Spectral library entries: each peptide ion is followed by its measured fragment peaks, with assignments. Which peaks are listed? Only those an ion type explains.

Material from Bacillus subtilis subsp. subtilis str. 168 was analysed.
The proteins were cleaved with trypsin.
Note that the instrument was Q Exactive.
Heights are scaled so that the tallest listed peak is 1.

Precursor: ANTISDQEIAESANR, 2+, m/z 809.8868
#1 1219.559/1.00 "y11"
#2 287.135/0.60 "b3"
#3 269.125/0.51 "b3-H2O"
#4 647.311/0.36 "y6"
#5 186.087/0.34 "b2"
#6 447.231/0.27 "y4"
#7 760.397/0.24 "y7"
#8 1017.487/0.19 "y9"
#9 382.208/0.15 "b4-H2O"
#10 1332.628/0.15 "y12"
#11 889.434/0.15 "y8"
#12 1132.525/0.15 "y10"
#13 576.273/0.14 "y5"
#14 175.119/0.09 "y1"
#15 360.200/0.06 "y3"
#16 259.140/0.06 "a3"
#17 289.163/0.06 "y2"
#18 216.097/0.04 "internal NT"
#19 1201.556/0.04 "y11-H2O"
How sure: near certain, 99%

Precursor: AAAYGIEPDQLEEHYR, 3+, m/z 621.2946
#1 143.081/1.00 "b2"
#2 136.076/0.91 "imm(Y)"
#3 115.087/0.57 "a2"
#4 1186.550/0.52 "y9"
#5 143.118/0.47 "internal GI-CO"
#6 214.119/0.36 "b3"
#7 215.139/0.25 "internal IE-CO"
#8 733.327/0.21 "y5"
#9 604.281/0.20 "y4"
#10 243.134/0.19 "internal IE"
#11 171.112/0.16 "internal GI"
#12 213.087/0.15 "internal PD"
#13 338.183/0.14 "y2"
#14 846.409/0.11 "y6"
#15 175.119/0.11 "y1"
#16 102.056/0.09 "imm(E)"
How sure: near certain, 99%

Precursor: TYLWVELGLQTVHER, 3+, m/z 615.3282
#1 237.123/1.00 "a2"
#2 265.118/0.50 "b2"
#3 136.075/0.37 "imm(Y)"
#4 939.497/0.32 "y8"
#5 1181.621/0.17 "y10"
#6 1052.582/0.14 "y9"
#7 641.336/0.13 "y5"
#8 159.092/0.12 "imm(W)"
#9 229.118/0.11 "internal VE"
#10 441.220/0.11 "y3"
#11 175.119/0.11 "y1"
#12 300.172/0.11 "internal LW"
#13 201.124/0.10 "internal TV"
#14 102.055/0.10 "imm(E)"
#15 101.071/0.07 "imm(Q)"
#16 110.072/0.07 "imm(H)"
#17 882.488/0.07 "y7"
#18 286.154/0.07 "y2-H2O"
#19 769.396/0.05 "y6"
#20 415.196/0.04 "internal WVE"
How sure: near certain, 99%

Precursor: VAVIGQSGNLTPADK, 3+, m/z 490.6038
#1 430.230/1.00 "y4"
#2 171.113/0.70 "b2"
#3 143.118/0.52 "a2"
#4 129.102/0.50 "y1-H2O"
#5 270.181/0.43 "b3"
#6 147.113/0.34 "y1"
#7 531.278/0.30 "y5"
#8 262.139/0.28 "y2"
#9 101.071/0.19 "imm(Q)"
#10 244.129/0.14 "y2-H2O"
#11 130.087/0.14 "y1-NH3"
#12 284.126/0.12 "internal PAD"
#13 333.177/0.12 "y3"
#14 758.399/0.08 "y7"
#15 815.426/0.07 "y8"
How sure: near certain, 99%